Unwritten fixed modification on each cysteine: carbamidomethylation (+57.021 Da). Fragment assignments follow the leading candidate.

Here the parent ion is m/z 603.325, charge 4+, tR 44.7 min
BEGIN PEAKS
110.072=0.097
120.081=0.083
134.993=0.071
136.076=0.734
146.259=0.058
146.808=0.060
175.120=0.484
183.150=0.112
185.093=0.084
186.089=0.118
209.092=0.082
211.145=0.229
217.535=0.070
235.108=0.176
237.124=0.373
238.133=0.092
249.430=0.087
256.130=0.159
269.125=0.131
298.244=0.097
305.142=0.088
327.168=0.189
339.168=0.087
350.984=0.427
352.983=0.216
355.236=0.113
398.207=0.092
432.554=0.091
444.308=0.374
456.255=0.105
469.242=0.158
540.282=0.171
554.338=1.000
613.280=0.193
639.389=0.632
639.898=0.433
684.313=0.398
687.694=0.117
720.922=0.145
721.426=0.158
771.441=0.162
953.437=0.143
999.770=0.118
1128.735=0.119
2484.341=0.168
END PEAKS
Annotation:
  175.120 y(1)
  444.308 y(3)
  554.338 y(9) 2+
  639.389 y(11) 2+
  720.922 y(12) 2+
  771.441 y(13) 2+
  613.280 b(5)
  684.313 b(6)
  183.150 PL-CO internal
  186.089 GQ internal
  211.145 PL internal
  235.108 YA internal
  355.236 LIQ internal
  110.072 imm H
  136.076 imm Y
  721.426 y(12) 2+ M+1
Suggested sequence: M(ox)QHSLAGQTYAVPLIQPDLRR (fairly confident)
Monoisotopic mass: 2409.2587 Da | Intensity explained: 55% | Stretches of unproven order: M1-L5, G7-Q8, A11-V12, P13-D18, L19-R20

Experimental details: Source organism: Homo sapiens. Digestion enzyme: trypsin. Note that fragmentation was by HCD.